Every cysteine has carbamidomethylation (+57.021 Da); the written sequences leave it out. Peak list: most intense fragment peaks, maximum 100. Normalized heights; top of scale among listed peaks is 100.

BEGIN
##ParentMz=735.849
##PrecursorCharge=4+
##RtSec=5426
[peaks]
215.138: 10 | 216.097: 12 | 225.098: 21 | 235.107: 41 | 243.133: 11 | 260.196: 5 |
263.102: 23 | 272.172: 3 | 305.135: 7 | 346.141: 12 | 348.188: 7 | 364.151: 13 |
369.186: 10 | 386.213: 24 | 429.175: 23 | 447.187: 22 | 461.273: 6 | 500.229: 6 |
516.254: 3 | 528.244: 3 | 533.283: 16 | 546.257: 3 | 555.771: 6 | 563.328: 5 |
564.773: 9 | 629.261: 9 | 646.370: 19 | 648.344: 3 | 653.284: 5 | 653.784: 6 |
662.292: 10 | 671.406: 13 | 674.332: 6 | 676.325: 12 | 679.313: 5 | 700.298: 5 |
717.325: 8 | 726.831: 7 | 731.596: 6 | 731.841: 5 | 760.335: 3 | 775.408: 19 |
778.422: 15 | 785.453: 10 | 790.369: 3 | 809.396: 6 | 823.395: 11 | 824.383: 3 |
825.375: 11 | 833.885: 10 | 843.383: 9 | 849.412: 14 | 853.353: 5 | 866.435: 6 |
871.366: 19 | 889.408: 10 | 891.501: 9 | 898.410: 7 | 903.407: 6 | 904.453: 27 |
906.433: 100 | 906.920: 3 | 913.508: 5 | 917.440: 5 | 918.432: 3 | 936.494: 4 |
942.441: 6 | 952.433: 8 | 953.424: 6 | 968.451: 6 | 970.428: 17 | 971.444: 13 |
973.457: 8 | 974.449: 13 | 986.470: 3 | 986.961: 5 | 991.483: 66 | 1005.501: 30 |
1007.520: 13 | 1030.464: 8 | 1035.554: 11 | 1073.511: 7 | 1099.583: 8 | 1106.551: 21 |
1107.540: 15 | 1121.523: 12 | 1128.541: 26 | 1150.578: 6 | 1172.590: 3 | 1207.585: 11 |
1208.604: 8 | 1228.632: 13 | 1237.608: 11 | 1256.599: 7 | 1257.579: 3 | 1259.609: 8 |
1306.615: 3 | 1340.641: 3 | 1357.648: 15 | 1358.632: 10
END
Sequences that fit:
#1 HSQFEAGNVHTDFITQHSEELFPNR (confidence 99%)
Modifications: none
Monoisotopic mass: 2939.3587 Da
Explained intensity: 41%
Backbone bonds with an ion: 17 of 24
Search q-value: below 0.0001
Neutral mass: 2939.367 Da
Order taken from the database: H1-S2, Q3-F4, G7-N8, T11-D12, F13-I14, P23-R25
Explained peaks: y_8 991.48; y_7 904.45; y_9 1128.54; y_3 386.21; b_2 225.10; y_6 775.41; y_5 646.37; b_8 871.37; b_9 970.43; y_4 533.28; y_11 1357.65; y_8-NH3 974.45; internal-TDF 364.15; internal-TDF-H2O 346.14; y_3-NH3 369.19; y_23^2 1358.63; b_12^2 662.29; b_15-H2O^2 833.89; b_5 629.26; y_9^2 564.77; y_8-H2O 973.46; b_9-H2O 952.43; y_10 1256.60; b_16-NH3^2 898.41; parent-NH3^4 731.60; y_13^2 809.40; a_9 942.44; b_12-NH3^2 653.78; b_9-NH3 953.42; y_9-H2O^2 555.77; b_4 500.23; b_12-H2O^2 653.28; y_15^2 917.44; b_8-H2O 853.35; b_6 700.30; parent-NH3^4 isotope 731.84; y_4-NH3 516.25; b_16^2 906.92; y_11-NH3 1340.64

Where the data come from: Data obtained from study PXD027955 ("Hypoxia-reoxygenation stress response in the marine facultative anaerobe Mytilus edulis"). Origin (species): Mytilus edulis. Experimental condition: material: digestive gland mitochondria; extract: phosphoprotein enrichment; treatment: hypoxia-reoxygenation (10 min anoxia, 15 min reoxygenation). The protein sample was treated with trypsin for digestion. For these measurements the instrument was Q Exactive.